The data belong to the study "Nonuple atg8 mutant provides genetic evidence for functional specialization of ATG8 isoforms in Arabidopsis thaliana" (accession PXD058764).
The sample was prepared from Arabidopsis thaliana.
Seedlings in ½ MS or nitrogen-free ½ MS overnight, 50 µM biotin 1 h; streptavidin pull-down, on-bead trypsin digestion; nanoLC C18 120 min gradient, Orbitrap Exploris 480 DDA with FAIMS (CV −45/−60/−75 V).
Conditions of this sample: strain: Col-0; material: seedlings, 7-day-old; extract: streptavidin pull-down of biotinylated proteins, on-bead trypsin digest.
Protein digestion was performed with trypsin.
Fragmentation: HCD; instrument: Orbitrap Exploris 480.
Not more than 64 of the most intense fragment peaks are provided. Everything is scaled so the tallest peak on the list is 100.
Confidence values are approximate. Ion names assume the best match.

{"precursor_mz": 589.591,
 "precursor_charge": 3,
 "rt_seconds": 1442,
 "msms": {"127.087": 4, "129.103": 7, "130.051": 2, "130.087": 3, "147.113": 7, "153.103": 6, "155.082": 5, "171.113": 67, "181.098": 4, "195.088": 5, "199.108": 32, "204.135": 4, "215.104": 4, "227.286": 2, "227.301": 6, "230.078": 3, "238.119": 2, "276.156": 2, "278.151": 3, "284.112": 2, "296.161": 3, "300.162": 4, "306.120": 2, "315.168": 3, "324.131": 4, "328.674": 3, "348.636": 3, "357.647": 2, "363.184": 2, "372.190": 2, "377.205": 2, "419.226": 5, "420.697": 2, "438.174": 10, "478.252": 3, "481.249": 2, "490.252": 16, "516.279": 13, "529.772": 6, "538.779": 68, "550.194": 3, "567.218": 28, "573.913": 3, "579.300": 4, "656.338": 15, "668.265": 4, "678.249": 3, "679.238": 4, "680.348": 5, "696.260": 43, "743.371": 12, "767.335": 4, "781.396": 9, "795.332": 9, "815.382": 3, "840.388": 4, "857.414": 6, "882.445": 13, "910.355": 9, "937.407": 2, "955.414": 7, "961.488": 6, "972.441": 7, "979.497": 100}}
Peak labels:
| m/z | ion |
|---|---|
| 147.113 | y(1) |
| 204.135 | y(2) |
| 419.226 | y(4) |
| 516.279 | y(5) |
| 300.162 | y(6)^2 |
| 656.338 | y(7) |
| 328.674 | y(7)^2 |
| 743.371 | y(8) |
| 372.190 | y(8)^2 |
| 857.414 | y(9) |
| 972.441 | y(10) |
| 195.088 | b(2) |
| 324.131 | b(3) |
| 438.174 | b(4) |
| 567.218 | b(5) |
| 284.112 | b(5)^2 |
| 696.260 | b(6) |
| 348.636 | b(6)^2 |
| 795.332 | b(7) |
| 910.355 | b(8) |
| 129.103 | y(1)-18 |
| 130.087 | y(1)-17 |
| 315.168 | y(3)-17 |
| 363.184 | y(8)-18^2 |
| 840.388 | y(9)-17 |
| 420.697 | y(9)-17^2 |
| 955.414 | y(10)-17 |
| 306.120 | b(3)-18 |
| 550.194 | b(5)-17 |
| 678.249 | b(6)-18 |
| 679.238 | b(6)-17 |
| 668.265 | a(6) |
| 767.335 | a(7) |
| 238.119 | int. GT[Dehydrated]P |
Putative peptide: HGENEEVDNSGT[Dehydrated]PSQGK
Estimated confidence: high, 90%
Modified residues: dehydration on T12
Formula: C70H107N23O31
Calculated monoisotopic mass: 1765.7503 Da
Explained intensity: 39%
Bond coverage: 14 of 16
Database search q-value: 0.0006
Order taken from the database: H1-G2, S14-Q15